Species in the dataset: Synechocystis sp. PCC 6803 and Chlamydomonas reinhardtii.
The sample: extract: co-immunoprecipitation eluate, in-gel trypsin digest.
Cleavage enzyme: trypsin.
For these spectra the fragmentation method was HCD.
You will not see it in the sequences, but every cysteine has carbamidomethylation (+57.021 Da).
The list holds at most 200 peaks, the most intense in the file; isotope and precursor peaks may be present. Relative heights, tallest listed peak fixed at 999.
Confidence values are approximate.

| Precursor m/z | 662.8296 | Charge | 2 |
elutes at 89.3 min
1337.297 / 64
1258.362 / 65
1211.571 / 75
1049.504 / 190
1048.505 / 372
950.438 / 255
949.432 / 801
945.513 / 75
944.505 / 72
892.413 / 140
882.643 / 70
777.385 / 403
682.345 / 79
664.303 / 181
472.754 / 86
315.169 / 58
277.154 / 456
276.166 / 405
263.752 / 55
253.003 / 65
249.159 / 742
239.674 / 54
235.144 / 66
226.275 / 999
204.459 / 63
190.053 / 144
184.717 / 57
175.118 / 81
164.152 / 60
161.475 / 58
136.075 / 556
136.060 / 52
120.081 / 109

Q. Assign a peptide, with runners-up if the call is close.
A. LYVGN[Deamidated]LSWDTR
Estimated confidence: high

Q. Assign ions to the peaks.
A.
  136.075 immonium Y
  175.118 y(1)
  249.159 a(2)
  276.166 y(2)
  277.154 b(2)
  777.385 y(6)
  892.413 y(7)
  949.432 y(8)
  950.438 y(8) isotope
  1048.505 y(9)
  1049.504 y(9) isotope
  1211.571 y(10)